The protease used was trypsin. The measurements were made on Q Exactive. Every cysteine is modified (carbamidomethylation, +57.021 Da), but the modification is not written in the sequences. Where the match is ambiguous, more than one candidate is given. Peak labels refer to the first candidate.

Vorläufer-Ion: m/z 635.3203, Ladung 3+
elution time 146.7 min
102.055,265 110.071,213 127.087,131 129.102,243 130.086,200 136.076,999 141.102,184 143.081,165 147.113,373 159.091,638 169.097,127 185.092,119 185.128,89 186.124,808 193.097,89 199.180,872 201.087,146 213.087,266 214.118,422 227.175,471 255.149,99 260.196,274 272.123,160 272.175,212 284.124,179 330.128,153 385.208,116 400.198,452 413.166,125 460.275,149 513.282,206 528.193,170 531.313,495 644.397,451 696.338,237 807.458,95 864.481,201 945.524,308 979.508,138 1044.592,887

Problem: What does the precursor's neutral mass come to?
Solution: Neutral mass = 3 × (m/z − 1.00728) = 1902.939 Da.

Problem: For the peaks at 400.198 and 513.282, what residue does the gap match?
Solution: The spacing comes out at 113.084. That corresponds to leucine or isoleucine (L/I), residue mass 113.084.

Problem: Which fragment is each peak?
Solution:
- y1 +K, 147.113
- y2 +I, 260.196
- y4 +AE, 460.275
- y5 +A, 531.313
- y6 +I, 644.397
- y7 +Y, 807.458
- y8 +G, 864.481
- y9 +D, 979.508
- y13^2, 696.338
- b2 +NV, 214.118
- b3 +W, 400.198
- b4 +I, 513.282
- y1-H2O, 129.102
- y1-NH3, 130.086
- a2, 186.124
- internal AA, 143.081
- internal PD-CO, 185.092
- internal IA, 185.128
- internal AE, 201.087
- internal PD, 213.087
- internal AAE, 272.123
- internal PDA, 284.124
- internal IAAE, 385.208
- internal PDAE, 413.166
- internal PDAED, 528.193
- Imm-E, 102.055
- Imm-Y, 136.076
- Imm-W, 159.091

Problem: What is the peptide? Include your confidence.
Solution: NVWIPDAEDGYIAAEIK, 0.99

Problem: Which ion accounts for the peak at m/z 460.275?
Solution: The ion y4 gives the peak at m/z 460.275; it corresponds to the last 4 residues (AEIK), charge 1+.

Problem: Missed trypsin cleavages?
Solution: None present.

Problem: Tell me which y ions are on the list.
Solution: y1, y2, y4, y5, y6, y7, y8, y9 and y13.

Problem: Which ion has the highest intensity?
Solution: That's Imm-Y at m/z 136.076, in other words the immonium ion of tyrosine.